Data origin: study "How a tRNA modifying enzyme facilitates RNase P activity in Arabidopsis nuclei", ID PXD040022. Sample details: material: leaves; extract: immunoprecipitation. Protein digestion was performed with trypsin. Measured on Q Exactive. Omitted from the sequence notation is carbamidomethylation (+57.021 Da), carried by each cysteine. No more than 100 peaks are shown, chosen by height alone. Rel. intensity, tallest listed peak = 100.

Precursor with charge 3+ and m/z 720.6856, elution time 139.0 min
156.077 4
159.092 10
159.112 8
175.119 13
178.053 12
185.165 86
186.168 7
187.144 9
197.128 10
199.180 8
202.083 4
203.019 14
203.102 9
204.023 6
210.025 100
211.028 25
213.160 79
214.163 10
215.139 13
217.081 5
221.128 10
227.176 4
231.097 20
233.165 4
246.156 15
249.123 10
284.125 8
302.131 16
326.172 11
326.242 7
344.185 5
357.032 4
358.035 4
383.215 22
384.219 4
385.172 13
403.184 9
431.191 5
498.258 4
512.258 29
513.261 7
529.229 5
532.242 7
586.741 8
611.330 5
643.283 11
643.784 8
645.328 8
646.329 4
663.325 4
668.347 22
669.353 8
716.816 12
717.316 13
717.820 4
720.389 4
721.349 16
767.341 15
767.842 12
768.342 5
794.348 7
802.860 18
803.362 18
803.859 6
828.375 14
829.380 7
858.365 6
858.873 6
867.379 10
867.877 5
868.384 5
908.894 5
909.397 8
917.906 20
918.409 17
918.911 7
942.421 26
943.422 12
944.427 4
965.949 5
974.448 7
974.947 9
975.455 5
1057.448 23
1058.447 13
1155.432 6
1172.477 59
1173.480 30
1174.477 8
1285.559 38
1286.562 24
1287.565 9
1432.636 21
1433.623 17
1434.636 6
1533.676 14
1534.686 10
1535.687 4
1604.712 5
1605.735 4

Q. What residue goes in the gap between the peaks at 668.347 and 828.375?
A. Spacing 160.028 -> cysteine (C) with carbamidomethylation, residue mass 160.031.

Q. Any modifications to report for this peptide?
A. Modifications to report: none.

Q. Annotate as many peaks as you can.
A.
175.119  y1 +R
246.156  y2 +A
383.215  y3 +H
512.258  y4 +E
611.330  y5 +V
668.347  y6 +G
828.375  y7 +C
942.421  y8 +N
1057.448  y9 +D
529.229  y9++
1172.477  y10 +D
586.741  y10++
1285.559  y11 +L
643.283  y11++
1432.636  y12 +F
716.816  y12++
1533.676  y13 +T
767.341  y13++
1604.712  y14 +A
802.860  y14++
867.379  y15++ +E
917.906  y16++ +T
974.448  y17++ +I
213.160  b2 +VL
326.242  b3 +I
794.348  y14-NH3++
908.894  y16-H2O++
909.397  y16-NH3++
185.165  a2
187.144  IT-CO internal
197.128  IT-H2O internal
199.180  LI-CO internal
203.102  TE-CO internal
215.139  IT internal
221.128  TF-CO internal
227.176  LI internal
231.097  TE internal
249.123  TF internal
326.172  ITE-H2O internal
344.185  ITE internal
403.184  TEAT internal
186.168  a2 13C
214.163  b2 13C
384.219  y3 13C
513.261  y4 13C
643.784  y11++ 13C
669.353  y6 13C
717.316  y12++ 13C
717.820  y12++ 13C2
767.842  y13++ 13C
768.342  y13++ 13C2
803.362  y14++ 13C
803.859  y14++ 13C2
829.380  y7 13C
867.877  y15++ 13C
868.384  y15++ 13C2
918.409  y16++ 13C
918.911  y16++ 13C2
943.422  y8 13C
944.427  y8 13C2
974.947  y17++ 13C
975.455  y17++ 13C2
1058.447  y9 13C
1173.480  y10 13C
1174.477  y10 13C2
1286.562  y11 13C
1287.565  y11 13C2
1534.686  y13 13C
1535.687  y13 13C2

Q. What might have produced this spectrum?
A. VLITEATFLDDNCGVEHAR (high)

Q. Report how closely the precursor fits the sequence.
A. The deviation from the calculated m/z of 720.6845 is +1.5 ppm.

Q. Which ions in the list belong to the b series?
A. b2 and b3.